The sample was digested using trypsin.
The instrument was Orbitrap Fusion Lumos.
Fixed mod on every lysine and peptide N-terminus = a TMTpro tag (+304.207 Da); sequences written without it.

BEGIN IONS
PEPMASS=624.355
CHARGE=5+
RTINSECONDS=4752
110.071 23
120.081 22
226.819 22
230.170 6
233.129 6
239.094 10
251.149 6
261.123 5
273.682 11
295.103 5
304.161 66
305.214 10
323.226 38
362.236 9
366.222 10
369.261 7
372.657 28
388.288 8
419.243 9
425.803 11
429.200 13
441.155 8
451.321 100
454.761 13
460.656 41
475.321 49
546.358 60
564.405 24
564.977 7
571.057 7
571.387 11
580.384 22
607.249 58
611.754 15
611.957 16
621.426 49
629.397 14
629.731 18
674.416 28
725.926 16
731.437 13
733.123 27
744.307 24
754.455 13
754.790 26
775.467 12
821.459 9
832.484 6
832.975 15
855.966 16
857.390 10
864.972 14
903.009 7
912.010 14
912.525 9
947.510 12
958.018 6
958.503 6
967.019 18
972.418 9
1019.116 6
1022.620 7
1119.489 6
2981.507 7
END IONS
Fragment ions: {"y(2)+": 304.16, "y(5)+": 607.25, "y(6)+": 744.31, "y(6)++": 372.66, "y(7)+": 857.39, "y(7)++": 429.20, "y(8)+": 972.42, "y(9)+": 1119.49, "b(1)++": 369.26, "b(2)++": 425.80, "b(4)+++": 460.66, "b(7)+++": 580.38, "b(8)+++": 629.40, "b(11)+++": 754.46, "internal HGMD": 441.16, "imm. H": 110.07, "imm. F": 120.08, "intact tag": 305.21, "b(8)+++ 13C": 629.73, "b(11)+++ 13C": 754.79}
Potential peptides:
1) KLPKPYVM(+15.99)LFDLHGMDER, probability 99%
Share of listed intensity explained: 37%
Backbone bonds with an ion: 11 of 17
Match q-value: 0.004
Neutral mass: 3116.739 Da
Order taken from the database: P3-K4, P5-V7, G14-D16, E17-R18